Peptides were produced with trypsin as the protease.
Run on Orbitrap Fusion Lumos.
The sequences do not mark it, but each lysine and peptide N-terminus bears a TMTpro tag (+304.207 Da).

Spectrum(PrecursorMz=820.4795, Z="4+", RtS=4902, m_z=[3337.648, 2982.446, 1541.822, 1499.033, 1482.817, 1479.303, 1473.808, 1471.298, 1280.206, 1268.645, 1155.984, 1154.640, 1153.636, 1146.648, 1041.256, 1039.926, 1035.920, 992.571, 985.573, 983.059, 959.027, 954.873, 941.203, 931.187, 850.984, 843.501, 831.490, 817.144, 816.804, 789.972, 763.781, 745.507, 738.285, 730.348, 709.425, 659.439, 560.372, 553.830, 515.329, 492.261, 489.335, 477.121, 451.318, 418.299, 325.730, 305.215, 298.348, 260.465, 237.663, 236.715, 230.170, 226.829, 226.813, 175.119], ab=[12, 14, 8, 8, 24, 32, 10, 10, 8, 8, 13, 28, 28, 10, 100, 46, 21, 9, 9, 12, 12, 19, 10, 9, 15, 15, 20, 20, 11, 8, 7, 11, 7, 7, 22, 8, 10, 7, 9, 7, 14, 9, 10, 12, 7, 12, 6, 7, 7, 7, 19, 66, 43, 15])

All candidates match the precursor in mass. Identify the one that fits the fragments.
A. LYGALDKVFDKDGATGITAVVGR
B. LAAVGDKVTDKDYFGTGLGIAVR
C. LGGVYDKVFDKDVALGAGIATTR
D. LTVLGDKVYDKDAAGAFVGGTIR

Choice B (LAAVGDKVTDKDYFGTGLGIAVR).

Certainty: 99%
Peak identities: 175.119 (y1), 305.215 (tag ion), 418.299 (b1), 489.335 (b2), 515.329 (y5), 560.372 (b3), 659.439 (b4), 709.425 (b12+++), 763.781 (b13+++), 789.972 (b10++), 816.804 (y17+++), 817.144 (y17+++ isotope), 831.490 (b6), 843.501 (y9), 850.984 (y13++), 941.203 (b19+++), 959.027 (y15++), 1153.636 (y11), 1154.640 (y11 isotope)